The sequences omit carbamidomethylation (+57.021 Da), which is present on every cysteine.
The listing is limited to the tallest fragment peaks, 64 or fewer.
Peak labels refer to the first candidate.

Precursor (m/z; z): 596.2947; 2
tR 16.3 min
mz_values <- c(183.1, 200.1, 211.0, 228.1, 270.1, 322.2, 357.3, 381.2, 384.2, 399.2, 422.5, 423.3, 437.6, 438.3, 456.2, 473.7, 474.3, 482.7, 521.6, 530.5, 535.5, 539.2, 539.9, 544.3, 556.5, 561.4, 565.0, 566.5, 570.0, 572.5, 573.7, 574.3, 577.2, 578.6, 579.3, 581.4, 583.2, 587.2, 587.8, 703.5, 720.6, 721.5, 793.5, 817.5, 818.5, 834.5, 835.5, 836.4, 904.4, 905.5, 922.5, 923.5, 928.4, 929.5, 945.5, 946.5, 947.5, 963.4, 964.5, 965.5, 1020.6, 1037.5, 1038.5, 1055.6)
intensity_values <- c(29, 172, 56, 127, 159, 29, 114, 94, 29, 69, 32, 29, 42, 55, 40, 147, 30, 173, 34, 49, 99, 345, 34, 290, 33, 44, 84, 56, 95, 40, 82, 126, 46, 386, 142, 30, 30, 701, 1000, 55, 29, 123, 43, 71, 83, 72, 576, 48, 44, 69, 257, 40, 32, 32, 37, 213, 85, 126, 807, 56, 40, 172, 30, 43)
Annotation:
- 964.5: y8
- 587.2: parent-H2O++
- 835.5: y7
- 539.2: y9++
- 922.5: b8
- 946.5: y8-H2O
- 482.7: y8++
- 200.1: a2
- 1037.5: b9
- 270.1: y2
- 228.1: b2
- 574.3: y5-H2O
- 721.5: y6
- 357.3: b3
- 535.5: y4
- 381.2: y3-H2O
- 818.5: y7-NH3
- 817.5: y7-H2O
- 399.2: y3
- 905.5: b8-NH3
- 965.5: y8 isotope
- 836.4: y7 isotope
- 904.4: b8-H2O
- 793.5: b7
- 1020.6: b9-NH3
- 923.5: b8 isotope
- 583.2: b5-NH3
- 1038.5: b9 isotope
Best candidate: NLENEGK[Label:13C(6)15N(2)]EDK[Label:13C(6)15N(2)]
Confidence: very strong, 99%
Modifications: a heavy SILAC label on K7 and a heavy SILAC label on K10 | Mass error: -0.1 ppm | Matched intensity: 58% | Cleavages seen: 8 of 9 | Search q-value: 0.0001

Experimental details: Species sampled: Staphylococcus aureus subsp. aureus str. Newman. The proteins underwent trypsin digestion. Fragmentation by CID. Low-resolution MS/MS; allow 0.5 m/z on fragment masses.